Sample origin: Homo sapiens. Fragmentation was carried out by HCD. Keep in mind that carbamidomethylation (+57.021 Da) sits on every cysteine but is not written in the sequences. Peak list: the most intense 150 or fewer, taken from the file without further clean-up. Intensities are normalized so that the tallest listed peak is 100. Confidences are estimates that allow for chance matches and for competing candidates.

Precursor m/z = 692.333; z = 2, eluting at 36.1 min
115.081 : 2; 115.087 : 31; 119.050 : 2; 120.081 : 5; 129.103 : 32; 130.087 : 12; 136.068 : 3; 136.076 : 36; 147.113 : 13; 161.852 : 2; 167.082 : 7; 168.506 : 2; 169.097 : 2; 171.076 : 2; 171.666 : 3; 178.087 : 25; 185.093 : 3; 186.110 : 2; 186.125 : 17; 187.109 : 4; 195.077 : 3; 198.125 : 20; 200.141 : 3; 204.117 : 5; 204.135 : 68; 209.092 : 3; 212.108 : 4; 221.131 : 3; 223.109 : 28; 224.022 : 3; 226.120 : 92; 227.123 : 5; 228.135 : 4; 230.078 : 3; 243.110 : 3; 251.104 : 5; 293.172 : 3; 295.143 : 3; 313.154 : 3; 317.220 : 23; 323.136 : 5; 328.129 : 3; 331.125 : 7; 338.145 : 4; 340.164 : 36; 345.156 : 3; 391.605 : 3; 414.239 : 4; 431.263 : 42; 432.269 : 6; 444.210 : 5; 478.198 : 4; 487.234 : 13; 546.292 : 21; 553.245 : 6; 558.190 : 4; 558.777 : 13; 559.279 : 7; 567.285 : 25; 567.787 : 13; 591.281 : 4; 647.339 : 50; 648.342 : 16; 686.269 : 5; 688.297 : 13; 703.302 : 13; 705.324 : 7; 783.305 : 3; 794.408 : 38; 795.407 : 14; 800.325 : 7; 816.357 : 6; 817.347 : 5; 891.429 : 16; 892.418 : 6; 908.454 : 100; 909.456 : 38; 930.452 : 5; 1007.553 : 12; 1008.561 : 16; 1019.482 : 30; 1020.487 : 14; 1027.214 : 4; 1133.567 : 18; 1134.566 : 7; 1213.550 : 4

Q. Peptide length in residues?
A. Peptide length = 12 residues.

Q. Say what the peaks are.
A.
147.113: y1 +K
204.135: y2 +G
317.220: y3 +I
431.263: y4 +N
546.292: y5 +D
647.339: y6 +T
794.408: y7 +F
908.454: y8 +N
1133.567: y10 +PQ
567.285: y10(2+)
251.104: b2 +YS
129.103: y1-H2O
130.087: y1-NH3
186.125: y2-H2O
187.109: y2-NH3
414.239: y4-NH3
891.429: y8-NH3
1019.482: y9-NH3
558.777: y10-NH3(2+)
223.109: a2
167.082: int. SP-H2O
185.093: int. SP
198.125: int. PQ-CO
200.141: int. NI-CO
226.120: int. PQ
228.135: int. NI
230.078: int. DN
243.110: int. QN
295.143: int. SPQ-H2O
313.154: int. SPQ
331.125: int. TDN
340.164: int. PQN
444.210: int. TDNI
478.198: int. NFTD
487.234: int. PQNF
120.081: imm(F)
136.076: imm(Y)
227.123: int. PQ M+1
432.269: y4 M+1
559.279: y10-NH3(2+) M+1
567.787: y10(2+) M+1
648.342: y6 M+1
795.407: y7 M+1
909.456: y8 M+1
1020.487: y9-NH3 M+1
1134.566: y10 M+1

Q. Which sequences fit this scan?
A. YSPQNFTDNIGK
Estimated confidence: firm

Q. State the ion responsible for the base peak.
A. m/z 908.454 represents y8, namely the last 8 residues (NFTDNIGK), charge 1+.

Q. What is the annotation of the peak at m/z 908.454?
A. Ion y8 is the peak at m/z 908.454: the last 8 residues (NFTDNIGK), charge 1+.

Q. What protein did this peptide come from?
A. Phospholipase B1, membrane-associated (PLB1, Q6P1J6), residues 525 to 536.

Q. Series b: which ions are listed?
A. b2.